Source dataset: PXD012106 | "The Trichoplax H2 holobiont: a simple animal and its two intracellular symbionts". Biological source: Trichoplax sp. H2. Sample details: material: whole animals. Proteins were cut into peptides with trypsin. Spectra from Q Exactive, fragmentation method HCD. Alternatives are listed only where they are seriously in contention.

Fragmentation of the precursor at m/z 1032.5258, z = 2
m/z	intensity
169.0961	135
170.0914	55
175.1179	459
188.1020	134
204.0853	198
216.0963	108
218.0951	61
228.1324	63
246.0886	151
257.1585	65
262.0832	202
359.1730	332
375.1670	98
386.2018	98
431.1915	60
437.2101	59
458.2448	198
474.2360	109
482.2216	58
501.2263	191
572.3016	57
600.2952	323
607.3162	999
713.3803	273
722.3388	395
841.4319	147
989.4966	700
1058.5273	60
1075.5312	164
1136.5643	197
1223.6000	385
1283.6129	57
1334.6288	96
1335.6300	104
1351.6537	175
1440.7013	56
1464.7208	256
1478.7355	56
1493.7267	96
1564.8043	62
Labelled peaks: 175.1179 y1+ +R | 437.2101 y3+ +FD | 607.3162 y5+ +GL | 722.3388 y6+ +N[Deamidated] | 989.4966 y9+ +PGL | 1136.5643 y10+ +F | 1223.6000 y11+ +S | 1351.6537 y12+ +Q | 1464.7208 y13+ +L | 257.1585 b3+ +GAK | 386.2018 b4+ +E | 501.2263 b5+ +D | 600.2952 b6+ +V | 713.3803 b7+ +L | 841.4319 b8+ +Q | 1075.5312 b10+ +SF | 1334.6288 y12-NH3+ | 1440.7013 b14-NH3+ | 572.3016 a6+ | 188.1020 int. QS-CO | 216.0963 int. QS | 1335.6300 y12-NH3+ iso1
Possible identities: {"GAKEDVLQSFPGLN[Deamidated]GLFDR": "99%"}
Chemical formula: C92H142N24O30 | Calculated mass: 2063.0324 Da | Share of listed intensity explained: 73% | Backbone bonds with an ion: 12 of 18 | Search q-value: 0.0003 | Precursor neutral mass: 2063.037 Da | Stretches of unproven order: G1-K3, P11-L13, G15-L16, F17-D18